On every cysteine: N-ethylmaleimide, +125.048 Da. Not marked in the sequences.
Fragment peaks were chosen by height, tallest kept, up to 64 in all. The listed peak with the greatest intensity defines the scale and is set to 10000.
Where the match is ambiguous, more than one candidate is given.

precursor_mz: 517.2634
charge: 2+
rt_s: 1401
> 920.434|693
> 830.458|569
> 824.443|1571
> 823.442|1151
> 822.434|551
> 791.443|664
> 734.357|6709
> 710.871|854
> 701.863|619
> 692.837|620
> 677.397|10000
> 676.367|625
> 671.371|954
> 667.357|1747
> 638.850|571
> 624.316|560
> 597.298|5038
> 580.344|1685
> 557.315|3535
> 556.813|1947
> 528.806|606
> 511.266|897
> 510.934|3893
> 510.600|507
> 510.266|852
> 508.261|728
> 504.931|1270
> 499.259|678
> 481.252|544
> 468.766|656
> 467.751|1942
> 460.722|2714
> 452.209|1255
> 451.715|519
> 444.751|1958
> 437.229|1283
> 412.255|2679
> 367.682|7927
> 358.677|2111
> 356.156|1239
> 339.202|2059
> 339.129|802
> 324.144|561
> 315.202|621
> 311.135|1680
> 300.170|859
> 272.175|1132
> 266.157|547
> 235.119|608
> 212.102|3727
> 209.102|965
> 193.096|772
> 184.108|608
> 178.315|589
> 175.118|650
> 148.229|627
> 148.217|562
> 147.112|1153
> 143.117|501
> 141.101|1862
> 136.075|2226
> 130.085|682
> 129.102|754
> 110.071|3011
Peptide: IWHSATYR
Probability correct: 95%
Modified residues: none
Molecular formula: C48H68N14O12
Calculated monoisotopic mass: 1032.5141 Da
Precursor mass error: -1.8 ppm
Cleavages seen: 5 of 7
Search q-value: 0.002
Measured neutral mass: 1032.512 Da
Assignments: 175.118 is y1+ +R, 510.266 is y4+ +ATY, 597.298 is y5+ +S, 734.357 is y6+ +H, 367.682 is y6++, 920.434 is y7+ +W, 460.722 is y7++, 300.170 is b2+ +IW, 437.229 is b3+ +H, 358.677 is y6-H2O++, 451.715 is y7-H2O++, 452.209 is y7-NH3++, 272.175 is a2+, 508.261 is prec-H2O++, 110.071 is immonium H, 136.075 is immonium Y

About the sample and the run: Species in the dataset: Yarrowia lipolytica and Rhodotorula toruloides. Experimental condition: strain: IFO0880; material: cells; method: label-free data-dependent acquisition, Orbitrap Fusion Lumos. The digest was prepared with trypsin. Fragmentation by HCD.